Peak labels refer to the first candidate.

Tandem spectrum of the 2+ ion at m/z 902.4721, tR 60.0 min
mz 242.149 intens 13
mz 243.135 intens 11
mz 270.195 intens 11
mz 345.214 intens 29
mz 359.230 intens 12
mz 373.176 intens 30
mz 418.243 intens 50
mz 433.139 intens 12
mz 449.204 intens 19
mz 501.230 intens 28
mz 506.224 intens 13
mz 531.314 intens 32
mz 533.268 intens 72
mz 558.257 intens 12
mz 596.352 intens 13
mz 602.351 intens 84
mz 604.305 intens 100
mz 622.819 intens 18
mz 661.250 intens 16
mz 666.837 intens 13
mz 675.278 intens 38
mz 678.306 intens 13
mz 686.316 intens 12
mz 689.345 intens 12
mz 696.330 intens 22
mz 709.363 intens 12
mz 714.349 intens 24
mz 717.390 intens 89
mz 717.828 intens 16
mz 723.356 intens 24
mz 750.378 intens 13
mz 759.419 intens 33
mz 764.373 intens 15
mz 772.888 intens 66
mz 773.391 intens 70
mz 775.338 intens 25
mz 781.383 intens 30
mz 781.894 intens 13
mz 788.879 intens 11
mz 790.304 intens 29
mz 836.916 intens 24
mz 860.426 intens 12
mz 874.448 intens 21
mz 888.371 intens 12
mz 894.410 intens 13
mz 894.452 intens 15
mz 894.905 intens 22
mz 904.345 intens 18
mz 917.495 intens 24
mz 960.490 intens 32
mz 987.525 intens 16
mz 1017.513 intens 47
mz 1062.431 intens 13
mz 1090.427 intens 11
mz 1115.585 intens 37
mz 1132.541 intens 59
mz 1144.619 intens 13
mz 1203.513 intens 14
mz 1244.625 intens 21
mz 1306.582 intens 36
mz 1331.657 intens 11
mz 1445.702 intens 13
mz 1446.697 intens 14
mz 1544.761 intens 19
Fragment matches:
y3 +VQL 359.230
y6 +ESN 689.345
b2 +LR 270.195
b5 +PQT 596.352
b6 +Y 759.419
b7 +D 874.448
b8 +L 987.525
b9 +Q 1115.585
b10 +E 1244.625
b10^2 622.819
b11 +S 1331.657
b12 +N 1445.702
b12^2 723.356
b13 +V 1544.761
b13^2 772.888
b14^2 +Q 836.916
y2-18 242.149
y2-17 243.135
b12-18^2 714.349
b13-17^2 764.373
b13^2+i 773.391
b12+i 1446.697
Matches:
1. LRPQTYDLQESNVQL [secure]
Mods: none
Molecular formula: C78H126N22O27
Precursor mass error: +7.4 ppm
Matched intensity: 30%
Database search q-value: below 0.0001
Measured neutral mass: 1802.930 Da
Peptide ends: one end was not made by the enzyme
Residues the ladder does not order: L1-R2, P3-T5

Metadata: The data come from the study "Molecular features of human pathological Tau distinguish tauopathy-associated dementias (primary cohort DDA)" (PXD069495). This one is from Homo sapiens. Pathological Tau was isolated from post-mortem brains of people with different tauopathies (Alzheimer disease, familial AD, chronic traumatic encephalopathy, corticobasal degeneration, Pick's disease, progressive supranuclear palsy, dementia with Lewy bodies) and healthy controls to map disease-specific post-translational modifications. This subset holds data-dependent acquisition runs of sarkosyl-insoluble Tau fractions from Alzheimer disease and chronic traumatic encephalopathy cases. Conditions of this sample: material: cerebral cortex; clinical group: Alzheimer disease; extract: sarkosyl-insoluble fraction. Proteolysis: trypsin. The peptides were measured on timsTOF Pro.